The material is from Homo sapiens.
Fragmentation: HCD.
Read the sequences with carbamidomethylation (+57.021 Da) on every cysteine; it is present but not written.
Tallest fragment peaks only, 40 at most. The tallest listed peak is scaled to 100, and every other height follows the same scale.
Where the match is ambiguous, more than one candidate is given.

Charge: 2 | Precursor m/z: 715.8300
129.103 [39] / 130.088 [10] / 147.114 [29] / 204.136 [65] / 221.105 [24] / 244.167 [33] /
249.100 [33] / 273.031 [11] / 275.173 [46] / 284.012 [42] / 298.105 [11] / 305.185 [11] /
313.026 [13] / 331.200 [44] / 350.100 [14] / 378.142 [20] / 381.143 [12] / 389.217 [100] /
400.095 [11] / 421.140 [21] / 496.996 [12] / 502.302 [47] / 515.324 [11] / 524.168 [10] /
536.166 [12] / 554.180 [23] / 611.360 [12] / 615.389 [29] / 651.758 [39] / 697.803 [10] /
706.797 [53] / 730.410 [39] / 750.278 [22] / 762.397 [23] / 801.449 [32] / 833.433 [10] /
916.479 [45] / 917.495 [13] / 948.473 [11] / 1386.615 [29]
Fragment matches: 129.103 y1-H2O; 130.088 y1-NH3; 147.114 y1; 204.136 y2; 275.173 y3; 389.217 y4; 502.302 y5; 615.389 y6; 730.410 y7; 801.449 y8; 916.479 y9
Assignment: (ac)-EDEVDADLINAGK [probable]
Intensity explained: 45%; Order taken from the database: E1-V4